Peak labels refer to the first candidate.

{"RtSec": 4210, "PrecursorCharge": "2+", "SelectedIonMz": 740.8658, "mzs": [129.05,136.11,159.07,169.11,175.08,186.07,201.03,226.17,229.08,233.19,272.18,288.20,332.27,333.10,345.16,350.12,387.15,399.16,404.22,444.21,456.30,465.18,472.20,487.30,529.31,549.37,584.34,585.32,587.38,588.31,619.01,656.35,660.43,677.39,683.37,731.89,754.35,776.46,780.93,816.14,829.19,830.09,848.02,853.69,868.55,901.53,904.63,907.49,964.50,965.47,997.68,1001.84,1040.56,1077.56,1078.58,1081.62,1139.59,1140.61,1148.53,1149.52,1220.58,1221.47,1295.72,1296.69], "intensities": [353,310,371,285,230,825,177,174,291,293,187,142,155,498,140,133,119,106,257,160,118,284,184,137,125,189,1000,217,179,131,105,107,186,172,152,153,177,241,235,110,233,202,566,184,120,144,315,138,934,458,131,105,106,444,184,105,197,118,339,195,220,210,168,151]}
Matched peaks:
y1-18: 129.05
W immonium: 159.07
b2-17: 169.11
b2: 186.07
b3 or y2: 333.10
b4-17: 387.15
b4: 404.22
y3-18: 444.21
y4: 549.37
y5: 677.39
p-18^2: 731.89
y6: 776.46
y7: 907.49
y8: 964.50
y8 iso1: 965.47
y9: 1077.56
y9 iso1: 1078.58
y10: 1148.53
y10 iso1: 1149.52
y11: 1295.72
y11 iso1: 1296.69
Top candidate: GQFALGMVQSEWK
Match confidence: 99%
Modified residues: none
Monoisotopic mass: 1479.7180 Da
Error: -0.7 ppm
Bonds covered: 8 of 12
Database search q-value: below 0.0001
Taxon: Mus musculus
Measured neutral mass: 1479.717 Da

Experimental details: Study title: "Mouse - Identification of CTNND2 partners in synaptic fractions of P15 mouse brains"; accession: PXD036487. The sample was obtained from Mus musculus. Sample details: strain: Swiss; material: brain synaptic membrane fraction; time: postnatal day 15. The peptides come from proteins digested with trypsin. Tandem mass spectra were obtained on Orbitrap Fusion by means of HCD fragmentation. Expect fragment mass errors of up to 0.5 m/z.